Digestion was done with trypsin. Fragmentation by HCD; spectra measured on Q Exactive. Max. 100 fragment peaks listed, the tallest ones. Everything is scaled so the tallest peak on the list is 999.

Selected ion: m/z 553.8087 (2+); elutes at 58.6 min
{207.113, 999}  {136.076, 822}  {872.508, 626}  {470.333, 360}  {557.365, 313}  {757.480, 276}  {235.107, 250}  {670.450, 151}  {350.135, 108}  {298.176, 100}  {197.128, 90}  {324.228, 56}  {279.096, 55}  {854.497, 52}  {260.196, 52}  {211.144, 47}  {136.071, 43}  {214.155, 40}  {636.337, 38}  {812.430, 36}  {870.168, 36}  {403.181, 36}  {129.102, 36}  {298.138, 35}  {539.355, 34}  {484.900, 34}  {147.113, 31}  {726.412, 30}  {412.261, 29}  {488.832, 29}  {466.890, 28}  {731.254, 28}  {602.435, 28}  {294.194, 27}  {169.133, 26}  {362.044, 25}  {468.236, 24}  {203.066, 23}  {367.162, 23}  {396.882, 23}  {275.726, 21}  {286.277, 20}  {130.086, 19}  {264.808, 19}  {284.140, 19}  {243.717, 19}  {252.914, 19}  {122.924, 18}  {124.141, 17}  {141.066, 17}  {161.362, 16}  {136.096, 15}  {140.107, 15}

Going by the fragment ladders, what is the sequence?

The precursor has m/z 553.8087 and charge 2+, which gives a neutral mass of 1105.603 Da.

y ladder as read from the C-terminus, with water plus a proton (19.018) as the base:
y1 147.113: +128.095 = K
y2 260.196: +113.083 = L/I
y4 470.333: +210.137 = a gap, perhaps L/I + P
y5 557.365: +87.032 = S
y6 670.450: +113.085 = L/I
y7 757.480: +87.030 = S
y8 872.508: +115.028 = D
Step from the final y ion to the whole peptide (MH+): 234.10 = a gap, perhaps A + Y, or F + S, or H + P

b series read N-terminus first; origin at a proton (1.007):
b2 235.107: +234.100 = a gap, perhaps A + Y, or F + S, or H + P
b3 350.135: +115.028 = D

Result: {234.100}DSLS{210.137}LK, incomplete where a mass is shown. Leu and Ile weigh the same, so both are written L.

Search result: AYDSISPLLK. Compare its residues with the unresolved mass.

Gap 234.100 -> AY (234.100)
Gap 210.137 -> PL (210.137)
The whole peptide comes to 1105.602 Da, against 1105.603 measured.

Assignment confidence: 0.99
Ion assignments: {"y1": 147.11, "y2": 260.20, "y4": 470.33, "y5": 557.37, "y6": 670.45, "y7": 757.48, "y8": 872.51, "b2": 235.11, "b3": 350.14, "y1-H2O": 129.10, "y1-NH3": 130.09, "y5-H2O": 539.36, "y8-H2O": 854.50, "a2": 207.11, "internal-DS": 203.07, "internal-PL": 211.14, "internal-YD": 279.10, "internal-ISP": 298.18, "internal-PLL": 324.23, "internal-DSIS": 403.18, "imm. Y": 136.08}